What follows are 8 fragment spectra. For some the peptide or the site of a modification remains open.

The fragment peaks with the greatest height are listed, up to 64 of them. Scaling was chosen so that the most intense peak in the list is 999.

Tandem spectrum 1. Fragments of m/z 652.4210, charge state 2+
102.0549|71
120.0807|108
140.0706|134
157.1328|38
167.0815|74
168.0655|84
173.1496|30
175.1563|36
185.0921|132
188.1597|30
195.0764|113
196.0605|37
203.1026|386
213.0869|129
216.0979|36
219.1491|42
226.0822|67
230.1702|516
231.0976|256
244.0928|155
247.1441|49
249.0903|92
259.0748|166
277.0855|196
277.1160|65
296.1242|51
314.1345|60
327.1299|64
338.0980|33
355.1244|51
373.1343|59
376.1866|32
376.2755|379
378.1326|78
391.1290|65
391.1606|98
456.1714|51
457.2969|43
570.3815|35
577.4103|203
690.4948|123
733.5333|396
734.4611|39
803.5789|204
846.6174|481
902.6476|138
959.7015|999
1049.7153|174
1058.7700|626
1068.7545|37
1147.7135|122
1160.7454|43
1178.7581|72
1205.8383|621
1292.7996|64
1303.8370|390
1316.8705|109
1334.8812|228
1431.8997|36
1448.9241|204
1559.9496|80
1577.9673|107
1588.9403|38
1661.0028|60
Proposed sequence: (+229.16)-GGLISASIK(+229.16)
Confidence: likely, 80%
Alternatives: (+229.16)-QVITTRK(+229.16) (long shot, 10%)
Precursor neutral mass: 1302.827 Da
Fragment assignments for the leading candidate: y1+ 376.2755 | y5+ 734.4611 | b3+ 457.2969 | b4+ 570.3815 | prec+ 1303.8370 | cleaved tag 230.1702

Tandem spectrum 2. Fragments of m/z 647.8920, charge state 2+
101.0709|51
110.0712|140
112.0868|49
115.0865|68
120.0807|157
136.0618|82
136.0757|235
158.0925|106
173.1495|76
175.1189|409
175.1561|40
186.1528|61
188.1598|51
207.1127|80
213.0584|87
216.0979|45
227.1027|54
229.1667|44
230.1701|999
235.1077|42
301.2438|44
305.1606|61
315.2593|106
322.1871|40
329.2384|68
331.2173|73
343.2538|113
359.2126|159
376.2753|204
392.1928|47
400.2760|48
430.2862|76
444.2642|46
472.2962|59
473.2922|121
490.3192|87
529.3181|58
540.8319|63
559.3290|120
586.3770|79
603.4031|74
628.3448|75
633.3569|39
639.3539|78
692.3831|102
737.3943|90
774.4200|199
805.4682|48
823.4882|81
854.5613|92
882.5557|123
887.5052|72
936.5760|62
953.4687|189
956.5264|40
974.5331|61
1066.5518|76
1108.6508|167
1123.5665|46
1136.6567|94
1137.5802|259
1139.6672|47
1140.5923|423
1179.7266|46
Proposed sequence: (+229.16)-ELGYLNK(+229.16)
Confidence: near certain, 99%
Matched intensity: 34%
Cleavages seen: 6 of 6
Organism: Homo sapiens
Precursor neutral mass: 1293.769 Da
Fragment assignments: y1+ 376.2753 | y2+ 490.3192 | y3+ 603.4031 | y5+ 823.4882 | y6+ 936.5760 | b1+ 359.2126 | b2+ 472.2962 | b3+ 529.3181 | b4+ 692.3831 | b5+ 805.4682 | y2-NH3+ 473.2922 | y3-NH3+ 586.3770 | a1+ 331.2173 | immonium Y 136.0757 | cleaved tag 230.1701

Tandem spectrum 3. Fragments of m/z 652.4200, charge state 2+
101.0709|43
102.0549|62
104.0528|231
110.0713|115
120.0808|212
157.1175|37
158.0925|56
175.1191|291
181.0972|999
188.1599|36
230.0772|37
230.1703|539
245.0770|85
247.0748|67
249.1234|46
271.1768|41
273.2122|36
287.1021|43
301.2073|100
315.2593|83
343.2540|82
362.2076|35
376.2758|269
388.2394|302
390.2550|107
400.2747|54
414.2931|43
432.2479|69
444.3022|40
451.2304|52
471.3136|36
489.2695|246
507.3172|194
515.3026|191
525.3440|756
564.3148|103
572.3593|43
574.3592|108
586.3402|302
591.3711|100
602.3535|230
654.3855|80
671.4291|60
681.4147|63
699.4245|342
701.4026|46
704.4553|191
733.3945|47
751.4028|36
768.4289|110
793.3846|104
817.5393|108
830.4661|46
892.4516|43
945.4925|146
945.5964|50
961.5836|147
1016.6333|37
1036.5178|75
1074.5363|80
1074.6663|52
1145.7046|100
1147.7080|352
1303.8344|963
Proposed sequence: (+229.16)-ITFLLQAIR
Confidence: very likely, 90%
Matched intensity: 30%
Cleavages seen: 8 of 8
Organism: Homo sapiens
Precursor neutral mass: 1302.825 Da
Fragment assignments: y1+ 175.1191 | y8+ 961.5836 | b1+ 343.2540 | b2+ 444.3022 | b3+ 591.3711 | b4+ 704.4553 | b5+ 817.5393 | b6+ 945.5964 | b7+ 1016.6333 | y1-NH3+ 158.0925 | y2-NH3+ 271.1768 | a1+ 315.2593 | prec+ 1303.8344 | immonium Q 101.0709 | immonium F 120.0808 | cleaved tag 230.1703

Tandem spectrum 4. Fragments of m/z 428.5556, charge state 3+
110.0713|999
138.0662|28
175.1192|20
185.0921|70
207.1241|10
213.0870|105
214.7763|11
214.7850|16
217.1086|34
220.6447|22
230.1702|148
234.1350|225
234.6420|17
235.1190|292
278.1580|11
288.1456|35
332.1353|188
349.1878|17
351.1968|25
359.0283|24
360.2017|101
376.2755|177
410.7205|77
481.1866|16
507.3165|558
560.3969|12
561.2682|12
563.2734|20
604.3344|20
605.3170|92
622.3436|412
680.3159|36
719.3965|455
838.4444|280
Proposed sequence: (+229.16)-THSVNPEDR
Confidence: very likely, 85%
Alternatives: something else (long shot, 15%)
Matched intensity: 26%
Cleavages seen: 3 of 8
Organism: Homo sapiens
Precursor neutral mass: 1282.645 Da
Fragment assignments: y1+ 175.1192 | b2++ 234.6420 | b3++ 278.1580 | immonium H 110.0713 | cleaved tag 230.1702

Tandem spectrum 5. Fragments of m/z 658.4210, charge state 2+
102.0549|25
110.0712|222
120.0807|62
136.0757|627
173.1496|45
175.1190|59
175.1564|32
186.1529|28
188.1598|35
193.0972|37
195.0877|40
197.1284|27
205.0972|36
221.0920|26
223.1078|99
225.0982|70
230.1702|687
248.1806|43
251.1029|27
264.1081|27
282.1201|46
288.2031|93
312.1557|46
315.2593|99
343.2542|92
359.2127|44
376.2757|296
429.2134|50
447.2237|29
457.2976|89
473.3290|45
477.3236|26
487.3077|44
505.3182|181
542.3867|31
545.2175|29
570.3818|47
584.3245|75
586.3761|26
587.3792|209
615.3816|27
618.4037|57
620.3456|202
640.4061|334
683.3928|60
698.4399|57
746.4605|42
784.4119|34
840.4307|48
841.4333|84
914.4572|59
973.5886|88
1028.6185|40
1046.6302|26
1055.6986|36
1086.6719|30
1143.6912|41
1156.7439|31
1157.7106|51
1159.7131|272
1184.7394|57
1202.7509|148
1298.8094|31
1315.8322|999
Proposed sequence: (+229.16)-INLQK(+229.16)EI
Confidence: long shot, 35%
Alternatives: (+229.16)-LNLQK(+229.16)EI (long shot, 35%); (+229.16)-LQVQLEK(+229.16) (long shot, 20%)
Precursor neutral mass: 1314.827 Da
Fragment assignments for the leading candidate: y3+ 618.4037 | y4+ 746.4605 | y6+ 973.5886 | b1+ 343.2542 | b2+ 457.2976 | b3+ 570.3818 | b4+ 698.4399 | b5+ 1055.6986 | b6+ 1184.7394 | a1+ 315.2593 | a3+ 542.3867 | a6+ 1156.7439 | prec+ 1315.8322 | immonium E 102.0549 | cleaved tag 230.1702

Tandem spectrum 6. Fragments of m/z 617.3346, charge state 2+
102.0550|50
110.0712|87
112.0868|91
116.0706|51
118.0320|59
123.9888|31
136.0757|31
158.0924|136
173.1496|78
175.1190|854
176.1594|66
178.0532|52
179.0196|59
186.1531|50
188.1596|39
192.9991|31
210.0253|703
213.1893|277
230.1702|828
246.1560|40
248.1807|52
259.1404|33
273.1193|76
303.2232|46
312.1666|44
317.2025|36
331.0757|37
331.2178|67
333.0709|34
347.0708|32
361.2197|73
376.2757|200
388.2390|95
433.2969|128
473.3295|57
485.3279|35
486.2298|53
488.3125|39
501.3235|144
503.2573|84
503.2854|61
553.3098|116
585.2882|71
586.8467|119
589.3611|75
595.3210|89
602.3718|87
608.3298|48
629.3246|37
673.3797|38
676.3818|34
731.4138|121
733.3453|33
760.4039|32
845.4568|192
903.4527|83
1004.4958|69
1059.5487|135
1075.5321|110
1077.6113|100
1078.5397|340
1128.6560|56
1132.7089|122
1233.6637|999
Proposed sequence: (+229.16)-TGLTENVDR
Confidence: near certain, 99%
Matched intensity: 53%
Cleavages seen: 7 of 8
Organism: Homo sapiens
Precursor neutral mass: 1232.655 Da
Fragment assignments: y1+ 175.1190 | y4+ 503.2573 | y6+ 733.3453 | y8+ 903.4527 | b1+ 331.2178 | b2+ 388.2390 | b3+ 501.3235 | b4+ 602.3718 | b5+ 731.4138 | b6+ 845.4568 | b8+ 1059.5487 | y1-NH3+ 158.0924 | y2-NH3+ 273.1193 | y4-NH3+ 486.2298 | a1+ 303.2232 | a3+ 473.3295 | prec-H2O++ 608.3298 | prec+ 1233.6637 | immonium E 102.0550 | immonium R-NH3 112.0868 | cleaved tag 230.1702

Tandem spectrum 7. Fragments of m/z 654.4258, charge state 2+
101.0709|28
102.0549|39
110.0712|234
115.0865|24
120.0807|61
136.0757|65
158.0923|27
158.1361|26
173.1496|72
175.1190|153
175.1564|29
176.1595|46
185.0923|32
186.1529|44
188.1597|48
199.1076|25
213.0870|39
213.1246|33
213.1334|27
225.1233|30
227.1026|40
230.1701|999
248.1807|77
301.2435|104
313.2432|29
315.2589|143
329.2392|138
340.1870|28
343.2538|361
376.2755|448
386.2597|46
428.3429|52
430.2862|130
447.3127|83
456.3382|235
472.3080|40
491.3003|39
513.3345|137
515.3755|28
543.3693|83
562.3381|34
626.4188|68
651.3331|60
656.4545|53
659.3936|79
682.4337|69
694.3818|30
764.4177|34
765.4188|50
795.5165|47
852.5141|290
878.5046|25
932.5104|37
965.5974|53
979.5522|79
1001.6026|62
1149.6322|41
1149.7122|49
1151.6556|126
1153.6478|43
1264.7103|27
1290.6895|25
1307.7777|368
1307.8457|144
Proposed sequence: (+229.16)-LLPELHK(+229.16)
Confidence: very likely, 95%
Matched intensity: 54%
Cleavages seen: 5 of 6
Organism: Homo sapiens
Precursor neutral mass: 1306.837 Da
Fragment assignments: y1+ 376.2755 | y2+ 513.3345 | y3+ 626.4188 | y5+ 852.5141 | y6+ 965.5974 | b1+ 343.2538 | b2+ 456.3382 | b4+ 682.4337 | b5+ 795.5165 | a1+ 315.2589 | a2+ 428.3429 | prec+ 1307.8457 | LPE internal 340.1870 | immonium E 102.0549 | immonium H 110.0712 | cleaved tag 230.1701

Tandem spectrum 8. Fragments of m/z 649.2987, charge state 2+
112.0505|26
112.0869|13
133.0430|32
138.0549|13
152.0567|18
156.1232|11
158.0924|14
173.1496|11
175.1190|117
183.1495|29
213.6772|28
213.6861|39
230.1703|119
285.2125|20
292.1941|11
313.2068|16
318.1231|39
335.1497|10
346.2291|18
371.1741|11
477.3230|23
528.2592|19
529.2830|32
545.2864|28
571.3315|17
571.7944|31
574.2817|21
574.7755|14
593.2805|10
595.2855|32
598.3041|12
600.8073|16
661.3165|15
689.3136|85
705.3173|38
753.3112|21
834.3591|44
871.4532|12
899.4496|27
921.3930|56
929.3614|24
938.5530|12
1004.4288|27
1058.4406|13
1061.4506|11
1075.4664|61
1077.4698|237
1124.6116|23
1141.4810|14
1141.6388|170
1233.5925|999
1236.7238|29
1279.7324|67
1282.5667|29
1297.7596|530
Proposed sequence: (+229.16)-M(+15.99)SEC(+57.02)PIC(+57.02)R
Confidence: very likely, 90%
Matched intensity: 21%
Cleavages seen: 6 of 7
Precursor neutral mass: 1296.583 Da
Fragment assignments: y1+ 175.1190 | y2+ 335.1497 | y4+ 545.2864 | y5+ 705.3173 | y6+ 834.3591 | y7+ 921.3930 | b3+ 593.2805 | b4+ 753.3112 | y1-NH3+ 158.0924 | y2-NH3+ 318.1231 | y4-NH3+ 528.2592 | b3-CH4SO+ 529.2830 | b4-CH4SO+ 689.3136 | b6-CH4SO+ 899.4496 | immonium R-NH3 112.0869 | immonium C(cam) 133.0430 | cleaved tag 230.1703

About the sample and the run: The sample derives from Homo sapiens. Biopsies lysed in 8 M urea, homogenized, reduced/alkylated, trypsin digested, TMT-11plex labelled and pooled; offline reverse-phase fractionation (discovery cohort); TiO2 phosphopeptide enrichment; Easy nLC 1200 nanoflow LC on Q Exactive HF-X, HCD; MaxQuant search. Proteins were subjected to digestion with trypsin. Acquired on Q Exactive HF-X. Multiply charged fragments may be listed at their singly charged m/z, since the data were charge-deconvoluted.